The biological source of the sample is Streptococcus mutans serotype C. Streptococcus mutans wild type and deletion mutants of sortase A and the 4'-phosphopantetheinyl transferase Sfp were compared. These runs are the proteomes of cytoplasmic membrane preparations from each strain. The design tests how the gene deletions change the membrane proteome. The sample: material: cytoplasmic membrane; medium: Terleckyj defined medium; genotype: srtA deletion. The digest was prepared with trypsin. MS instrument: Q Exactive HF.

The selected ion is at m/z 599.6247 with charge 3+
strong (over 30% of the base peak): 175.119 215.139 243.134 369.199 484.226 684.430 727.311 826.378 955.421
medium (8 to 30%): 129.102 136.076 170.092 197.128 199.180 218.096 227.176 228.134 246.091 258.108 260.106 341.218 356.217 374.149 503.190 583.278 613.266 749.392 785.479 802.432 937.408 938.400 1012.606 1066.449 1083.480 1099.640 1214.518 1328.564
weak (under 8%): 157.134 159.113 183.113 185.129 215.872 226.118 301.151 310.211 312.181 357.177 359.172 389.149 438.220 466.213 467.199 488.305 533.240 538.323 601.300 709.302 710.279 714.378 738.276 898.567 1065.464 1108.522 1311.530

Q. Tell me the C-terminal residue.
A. That is arginine (R).

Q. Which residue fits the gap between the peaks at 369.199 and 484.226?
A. Taking the difference yields 115.027, in agreement with asparagine (N) with deamidation, residue mass 115.027.

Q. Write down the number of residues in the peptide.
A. It has 15 residues.

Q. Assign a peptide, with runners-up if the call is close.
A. IELINMQEVNEN(deam)GHR (99%)

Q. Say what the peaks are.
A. 175.119 = y1; 312.181 = y2; 369.199 = y3; 484.226 = y4; 613.266 = y5; 727.311 = y6; 826.378 = y7; 955.421 = y8; 1083.480 = y9; 1214.518 = y10; 1328.564 = y11; 243.134 = b2; 356.217 = b3; 714.378 = b6; 466.213 = y4-H2O; 467.199 = y4-NH3; 709.302 = y6-H2O; 710.279 = y6-NH3; 937.408 = y8-H2O; 938.400 = y8-NH3; 1065.464 = y9-H2O; 1066.449 = y9-NH3; 533.240 = y9-H2O^2+; 1311.530 = y11-NH3; 215.139 = a2; 199.180 = internal LI-CO; 218.096 = internal NM-CO; 227.176 = internal LI; 228.134 = internal IN; 246.091 = internal NM; 258.108 = internal QE; 260.106 = internal MQ; 341.218 = internal LIN; 357.177 = internal QEV; 359.172 = internal INM; 374.149 = internal NMQ; 389.149 = internal MQE; 503.190 = internal NMQE

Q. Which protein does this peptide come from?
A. YfhO family protein (IGS65_007125, A0AAX1K1T0), residues 746 to 760.